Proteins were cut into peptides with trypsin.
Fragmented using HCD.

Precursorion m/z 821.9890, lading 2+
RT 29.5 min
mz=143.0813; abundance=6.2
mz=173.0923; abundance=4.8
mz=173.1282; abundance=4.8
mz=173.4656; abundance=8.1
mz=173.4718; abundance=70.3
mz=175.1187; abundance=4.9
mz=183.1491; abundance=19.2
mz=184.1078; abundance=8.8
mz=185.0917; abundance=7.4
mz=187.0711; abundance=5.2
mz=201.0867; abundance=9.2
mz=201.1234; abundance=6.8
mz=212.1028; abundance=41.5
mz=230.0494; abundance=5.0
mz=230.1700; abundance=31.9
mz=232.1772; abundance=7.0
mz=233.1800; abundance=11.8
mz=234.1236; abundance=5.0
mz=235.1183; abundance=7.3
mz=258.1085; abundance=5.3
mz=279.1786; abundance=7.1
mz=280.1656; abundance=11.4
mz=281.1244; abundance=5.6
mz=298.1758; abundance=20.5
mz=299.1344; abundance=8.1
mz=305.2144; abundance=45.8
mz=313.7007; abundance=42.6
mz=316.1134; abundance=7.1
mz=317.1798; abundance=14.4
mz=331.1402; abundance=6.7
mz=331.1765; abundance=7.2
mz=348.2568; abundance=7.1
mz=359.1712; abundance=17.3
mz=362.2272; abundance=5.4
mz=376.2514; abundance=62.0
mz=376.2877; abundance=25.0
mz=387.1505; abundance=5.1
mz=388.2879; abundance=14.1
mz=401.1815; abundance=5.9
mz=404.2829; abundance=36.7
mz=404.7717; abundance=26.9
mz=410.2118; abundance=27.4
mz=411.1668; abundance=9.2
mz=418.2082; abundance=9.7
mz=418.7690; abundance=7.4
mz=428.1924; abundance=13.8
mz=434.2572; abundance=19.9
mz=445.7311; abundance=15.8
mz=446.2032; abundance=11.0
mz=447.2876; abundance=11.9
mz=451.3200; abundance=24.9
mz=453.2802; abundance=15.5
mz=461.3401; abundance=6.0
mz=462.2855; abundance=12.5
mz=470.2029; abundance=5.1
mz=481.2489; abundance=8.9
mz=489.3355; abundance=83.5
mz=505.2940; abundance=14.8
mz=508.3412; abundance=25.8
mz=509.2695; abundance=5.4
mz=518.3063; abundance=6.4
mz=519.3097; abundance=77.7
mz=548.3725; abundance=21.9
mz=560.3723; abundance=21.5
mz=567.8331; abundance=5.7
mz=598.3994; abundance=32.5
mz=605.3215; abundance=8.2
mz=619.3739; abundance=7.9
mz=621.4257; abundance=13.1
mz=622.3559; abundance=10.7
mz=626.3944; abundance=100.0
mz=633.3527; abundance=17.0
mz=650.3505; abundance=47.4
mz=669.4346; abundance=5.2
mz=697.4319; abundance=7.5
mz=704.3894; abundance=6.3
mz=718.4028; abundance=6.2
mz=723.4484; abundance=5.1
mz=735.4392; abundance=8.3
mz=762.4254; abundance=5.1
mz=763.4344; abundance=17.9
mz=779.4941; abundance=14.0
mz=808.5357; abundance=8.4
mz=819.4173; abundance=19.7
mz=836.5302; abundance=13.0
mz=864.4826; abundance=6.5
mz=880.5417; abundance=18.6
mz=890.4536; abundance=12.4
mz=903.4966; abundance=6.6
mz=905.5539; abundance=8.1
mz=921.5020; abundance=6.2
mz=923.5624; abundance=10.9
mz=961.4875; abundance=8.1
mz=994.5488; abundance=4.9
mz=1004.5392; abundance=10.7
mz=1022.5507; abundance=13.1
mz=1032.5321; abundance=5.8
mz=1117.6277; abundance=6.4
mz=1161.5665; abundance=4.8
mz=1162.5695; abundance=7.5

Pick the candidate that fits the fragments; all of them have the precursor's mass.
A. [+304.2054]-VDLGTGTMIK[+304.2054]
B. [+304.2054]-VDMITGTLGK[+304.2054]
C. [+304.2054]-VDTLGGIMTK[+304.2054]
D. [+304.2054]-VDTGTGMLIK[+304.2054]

(B)

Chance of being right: 0.99
What each peak is: 305.2144 = intact tag, 376.2877 = a1, 404.2829 = b1, 451.3200 = y1, 508.3412 = y2, 519.3097 = b2, 621.4257 = y3, 622.3559 = a3, 650.3505 = b3, 735.4392 = a4, 763.4344 = b4, 779.4941 = y5, 864.4826 = b5, 880.5417 = y6, 903.4966 = b6-H2O, 921.5020 = b6, 994.5488 = a7, 1004.5392 = b7-H2O, 1022.5507 = b7, 1117.6277 = b8-H2O